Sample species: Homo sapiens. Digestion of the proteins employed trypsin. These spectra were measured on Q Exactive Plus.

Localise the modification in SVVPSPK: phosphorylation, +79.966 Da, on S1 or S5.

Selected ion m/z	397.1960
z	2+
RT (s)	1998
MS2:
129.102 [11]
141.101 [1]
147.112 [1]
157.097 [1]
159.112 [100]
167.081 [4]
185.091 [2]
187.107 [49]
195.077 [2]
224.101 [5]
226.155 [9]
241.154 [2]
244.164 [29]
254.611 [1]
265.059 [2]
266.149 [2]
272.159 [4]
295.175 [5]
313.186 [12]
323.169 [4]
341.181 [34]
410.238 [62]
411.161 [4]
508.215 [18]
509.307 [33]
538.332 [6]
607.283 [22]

SVVPS[+79.9663]PK, modified at S5. b(2) at 187.107, y(4) at 508.215 and y(5) at 607.283 can be explained by S5 but not by S1.

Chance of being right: 99%
What each peak is: {"y(1)-18": 129.102, "y(1)": 147.112, "a(2)": 159.112, "b(2)": 187.107, "y(2)-18": 226.155, "y(2)": 244.164, "y(4)(2+)": 254.611, "internal-PS[+79.9663]": 265.059, "y(3)-98": 313.186, "y(4)-98": 410.238, "y(3)": 411.161, "y(4)": 508.215, "y(5)-98": 509.307, "y(5)": 607.283}